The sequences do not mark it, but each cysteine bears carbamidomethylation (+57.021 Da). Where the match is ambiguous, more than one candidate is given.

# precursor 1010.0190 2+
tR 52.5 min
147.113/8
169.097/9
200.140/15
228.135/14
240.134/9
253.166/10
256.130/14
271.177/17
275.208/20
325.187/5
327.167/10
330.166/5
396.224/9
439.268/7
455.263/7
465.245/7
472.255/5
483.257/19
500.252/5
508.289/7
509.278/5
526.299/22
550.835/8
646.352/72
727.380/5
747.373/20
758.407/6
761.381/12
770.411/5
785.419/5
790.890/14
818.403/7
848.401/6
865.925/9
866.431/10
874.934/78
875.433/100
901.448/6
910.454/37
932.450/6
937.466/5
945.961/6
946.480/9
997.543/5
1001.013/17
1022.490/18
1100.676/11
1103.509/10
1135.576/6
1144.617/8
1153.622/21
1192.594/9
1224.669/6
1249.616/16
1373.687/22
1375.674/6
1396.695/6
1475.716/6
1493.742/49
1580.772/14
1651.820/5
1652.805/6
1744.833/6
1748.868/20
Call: AKAPASPFGGLFGGN[Deamidated]GGGAEKK (0.99)
Modifications: deamidation on N15; Intensity explained: 81%; Cleavages seen: 16 of 21; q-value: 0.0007; Source protein: Uncharacterized protein (Esi_0283_0013, D8LK88); Position in protein: 693-714; Protein's organism: Ectocarpus siliculosus; Observed mass: 2018.023 Da
Assigned peaks: y1 = 147.11, internal AP = 169.10, b2 = 200.14, internal GGL = 228.14, internal APA = 240.13, b3-H2O = 253.17, internal PAS = 256.13, b3 = 271.18, y2 = 275.21, internal APAS = 327.17, b5 = 439.27, internal PFGGL = 472.26, internal PASPF = 500.25, b6-H2O = 508.29, b6-NH3 = 509.28, b6 = 526.30, y7 = 646.35, y16++ = 747.37, y8 = 761.38, y17++ = 790.89, y9 = 818.40, y19-H2O++ = 865.93, y19-H2O++ 13C = 866.43, y19++ = 874.93, y19++ 13C = 875.43, y20-H2O++ = 901.45, y20++ = 910.45, b11 = 997.54, p-H2O++ = 1001.01, y11 = 1022.49, y12 = 1135.58, b12 = 1144.62, y13 = 1192.59, y14 = 1249.62, b15 = 1373.69, y15 = 1396.70, y16 = 1493.74, y17 = 1580.77, y18 = 1651.82, b20 = 1744.83, y19 = 1748.87

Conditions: Sample source (organism): Ectocarpus siliculosus. Sample conditions: strain: Ec32; material: histones from isolated nuclei; extract: acid-extracted histones, SDS-PAGE gel band, protease digest. Proteins were proteolysed with trypsin. Acquisition details: instrument Q Exactive HF-X, fragmentation HCD.